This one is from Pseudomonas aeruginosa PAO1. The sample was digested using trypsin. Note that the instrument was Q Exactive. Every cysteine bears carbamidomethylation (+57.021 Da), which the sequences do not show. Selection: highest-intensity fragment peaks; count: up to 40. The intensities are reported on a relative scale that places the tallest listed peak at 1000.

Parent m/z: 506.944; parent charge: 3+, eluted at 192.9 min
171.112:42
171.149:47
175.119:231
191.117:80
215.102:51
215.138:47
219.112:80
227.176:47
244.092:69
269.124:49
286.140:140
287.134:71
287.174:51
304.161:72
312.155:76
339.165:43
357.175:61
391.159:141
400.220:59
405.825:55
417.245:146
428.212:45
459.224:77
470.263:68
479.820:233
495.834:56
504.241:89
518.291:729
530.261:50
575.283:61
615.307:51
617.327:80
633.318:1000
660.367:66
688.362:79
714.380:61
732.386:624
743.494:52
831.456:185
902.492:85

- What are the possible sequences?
  FAGDLLAVVDTLER
Probability correct: 99%
Runners-up: -

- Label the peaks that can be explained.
  m/z 175.119: y1
m/z 304.161: y2
m/z 417.245: y3
m/z 518.291: y4
m/z 633.318: y5
m/z 732.386: y6
m/z 831.456: y7
m/z 902.492: y8
m/z 219.112: b2
m/z 391.159: b4
m/z 504.241: b5
m/z 617.327: b6
m/z 688.362: b7
m/z 287.134: y2-NH3
m/z 400.220: y3-NH3
m/z 615.307: y5-H2O
m/z 714.380: y6-H2O
m/z 191.117: a2
m/z 660.367: a7
m/z 171.112: int. AV
m/z 215.102: int. VD
m/z 215.138: int. TL
m/z 227.176: int. LL
m/z 244.092: int. AGD
m/z 286.140: int. GDL
m/z 357.175: int. AGDL

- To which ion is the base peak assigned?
  Assignment for m/z 633.318: y5, i.e. the last 5 residues (DTLER), charge 1+.

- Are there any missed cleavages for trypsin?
  No missed cleavages.

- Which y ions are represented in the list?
  y1, y2, y3, y4, y5, y6, y7 and y8.